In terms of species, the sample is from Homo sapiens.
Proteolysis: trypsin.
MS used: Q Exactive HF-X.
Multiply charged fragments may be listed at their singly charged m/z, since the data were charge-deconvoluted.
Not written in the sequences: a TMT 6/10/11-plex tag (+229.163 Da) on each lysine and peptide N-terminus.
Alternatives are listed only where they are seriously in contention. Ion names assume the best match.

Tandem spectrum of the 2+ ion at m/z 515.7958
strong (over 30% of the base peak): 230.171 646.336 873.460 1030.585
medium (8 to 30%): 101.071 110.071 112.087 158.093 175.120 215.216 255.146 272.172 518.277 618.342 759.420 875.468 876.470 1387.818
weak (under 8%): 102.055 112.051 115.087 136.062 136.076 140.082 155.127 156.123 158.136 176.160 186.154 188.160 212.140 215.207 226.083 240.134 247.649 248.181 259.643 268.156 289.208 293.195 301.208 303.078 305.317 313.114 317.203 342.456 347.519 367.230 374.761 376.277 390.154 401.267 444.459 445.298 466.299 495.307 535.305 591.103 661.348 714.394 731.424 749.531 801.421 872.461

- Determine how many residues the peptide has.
  Its length is 7 residues.

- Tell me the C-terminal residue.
  R (arginine).

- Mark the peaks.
  175.120 y1
272.172 y2
714.394 y6
317.203 b1
518.277 b3
646.336 b4
759.420 b5
158.093 y1-NH3
255.146 y2-NH3
495.307 y4-H2O
289.208 a1
618.342 a4
731.424 a5
1030.585 parent
101.071 immonium Q
112.087 immonium R-NH3
230.171 intact tag

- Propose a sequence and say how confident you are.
  SSNQLPR (confidence 90%)

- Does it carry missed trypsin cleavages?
  No missed sites.

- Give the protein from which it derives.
  Poly(A) RNA polymerase, mitochondrial (MTPAP, Q9NVV4), residues 165 to 171.

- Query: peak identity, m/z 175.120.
  At m/z 175.120: y1, corresponding to the last residue (R), charge 1+.

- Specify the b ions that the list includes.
  b1, b3, b4 and b5.